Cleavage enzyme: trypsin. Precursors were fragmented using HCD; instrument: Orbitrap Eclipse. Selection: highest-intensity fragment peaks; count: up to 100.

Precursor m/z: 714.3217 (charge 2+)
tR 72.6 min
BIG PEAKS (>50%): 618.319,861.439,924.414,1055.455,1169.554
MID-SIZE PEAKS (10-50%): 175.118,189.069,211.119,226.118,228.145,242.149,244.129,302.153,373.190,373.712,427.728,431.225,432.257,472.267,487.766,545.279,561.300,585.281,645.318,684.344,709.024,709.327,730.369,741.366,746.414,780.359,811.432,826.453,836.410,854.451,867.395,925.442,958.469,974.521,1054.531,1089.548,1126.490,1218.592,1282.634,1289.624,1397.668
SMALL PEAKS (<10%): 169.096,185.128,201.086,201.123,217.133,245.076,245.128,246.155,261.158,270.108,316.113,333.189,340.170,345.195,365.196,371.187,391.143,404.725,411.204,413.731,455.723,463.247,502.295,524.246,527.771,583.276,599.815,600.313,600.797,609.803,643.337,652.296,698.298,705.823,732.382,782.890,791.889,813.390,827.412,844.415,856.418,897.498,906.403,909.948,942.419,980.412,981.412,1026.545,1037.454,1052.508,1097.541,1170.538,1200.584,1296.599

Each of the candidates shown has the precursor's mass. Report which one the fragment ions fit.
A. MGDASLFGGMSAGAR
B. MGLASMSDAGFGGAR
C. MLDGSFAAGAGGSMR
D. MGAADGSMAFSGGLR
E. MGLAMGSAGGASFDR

The answer is E, MGLAMGSAGGASFDR. Matched b and y ion counts: 4 for A, 8 for B, 3 for C, 4 for D and 13 for E.

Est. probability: 99%
Explained peaks: 175.118 y1, 524.246 y4, 652.296 y6, 709.327 y7, 780.359 y8, 867.395 y9, 924.414 y10, 1055.455 y11, 1126.490 y12, 1296.599 y14, 189.069 b2, 302.153 b3, 373.190 b4, 906.403 y10-H2O, 1037.454 y11-H2O, 345.195 a4, 242.149 internal GLA
Likely also present: ARPFPDGLAEDIDKGEVSAR [z=3] - 228.145 b2, 246.155 y2, 333.189 y3, 432.257 y4, 472.267 b4, 561.300 y5, 618.319 y6, 684.344 b6, 741.366 b7, 746.414 y7, 854.451 b8, 861.439 y8, 974.521 y9, 1054.531 b10, 1089.548 y10, 1169.554 b11, 1218.592 y11, 1282.634 b12, 1289.624 y12, 1397.668 b13